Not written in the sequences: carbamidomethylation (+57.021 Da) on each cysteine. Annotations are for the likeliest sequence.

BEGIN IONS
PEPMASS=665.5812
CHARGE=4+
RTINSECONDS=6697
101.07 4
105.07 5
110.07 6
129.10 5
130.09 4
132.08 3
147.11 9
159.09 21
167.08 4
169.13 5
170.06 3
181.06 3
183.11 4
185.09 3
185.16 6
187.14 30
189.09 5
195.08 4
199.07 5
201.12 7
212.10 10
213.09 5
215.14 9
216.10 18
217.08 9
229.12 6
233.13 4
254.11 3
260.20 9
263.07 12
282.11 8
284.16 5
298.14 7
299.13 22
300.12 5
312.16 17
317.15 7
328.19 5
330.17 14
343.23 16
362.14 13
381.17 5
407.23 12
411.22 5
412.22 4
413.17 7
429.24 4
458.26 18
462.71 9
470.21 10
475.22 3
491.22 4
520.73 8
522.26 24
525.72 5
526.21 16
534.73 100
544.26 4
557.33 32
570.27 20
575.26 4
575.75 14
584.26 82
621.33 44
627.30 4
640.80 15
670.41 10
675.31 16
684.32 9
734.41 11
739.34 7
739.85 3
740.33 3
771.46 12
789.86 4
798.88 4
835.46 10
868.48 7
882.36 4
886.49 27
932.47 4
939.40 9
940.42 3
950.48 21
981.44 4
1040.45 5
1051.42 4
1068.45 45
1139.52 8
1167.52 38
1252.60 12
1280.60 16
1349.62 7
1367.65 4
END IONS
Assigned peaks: {"y1": 147.11, "y2": 260.20, "y3": 407.23, "y4": 522.26, "y5": 621.33, "y6": 734.41, "y7": 835.46, "y8": 950.48, "b3": 381.17, "b8": 939.40, "b8 2+": 470.21, "b9": 1068.45, "b9 2+": 534.73, "b10": 1167.52, "b10 2+": 584.26, "b11": 1280.60, "b11 2+": 640.80, "b12 2+": 684.32, "y1-H2O": 129.10, "y1-NH3": 130.09, "y3-CH4SO": 343.23, "y4-CH4SO": 458.26, "y5-CH4SO": 557.33, "y6-CH4SO": 670.41, "y7-CH4SO": 771.46, "y8-CH4SO": 886.49, "y8-H2O": 932.47, "b9-NH3": 1051.42, "b9-H2O 2+": 525.72, "b9-NH3 2+": 526.21, "b10-H2O 2+": 575.26, "b10-NH3 2+": 575.75, "b12-H2O": 1349.62, "b12-H2O 2+": 675.31, "b14-H2O 2+": 789.86, "a9": 1040.45, "a10": 1139.52, "a11": 1252.60, "internal IS-H2O": 183.11, "internal TI-CO": 187.14, "internal DT-CO": 189.09, "internal DT-H2O": 199.07, "internal IS": 201.12, "internal TI": 215.14, "internal SQ": 216.10, "internal DT": 217.08, "internal EV": 229.12, "internal DM(+15.99)": 263.07, "internal SQT-H2O": 299.13, "internal TID-H2O": 312.16, "internal SQT": 317.15, "internal IVD": 328.19, "internal TID": 330.17, "internal VDM(+15.99)": 362.14, "internal EVIS": 429.24, "internal IVDM(+15.99)": 475.22, "immonium Q": 101.07, "immonium H": 110.07, "immonium W": 159.09}
Putative peptide: WGHSRDAEEVISQTIDTIVDM(+15.99)IK (prob. 0.99)
Modified residues: oxidation on M21; Chemical formula: C114H183N31O40S; Theoretical neutral mass: 2658.2959 Da; Cleavages seen: 14 of 22; From protein: Collagen alpha-1(VI) chain (Col6a1, Q04857); Taxon: Mus musculus; Neutral mass: 2658.296 Da; Peptide ends: one end was not made by the enzyme; Order not fixed by the main ion series: W1-H3, S4-E8, Q13-I15

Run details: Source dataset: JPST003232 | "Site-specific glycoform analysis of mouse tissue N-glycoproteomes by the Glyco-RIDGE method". In terms of species, the sample is from Mus musculus. Digest: trypsin. Instrument for these spectra: LTQ Orbitrap Velos.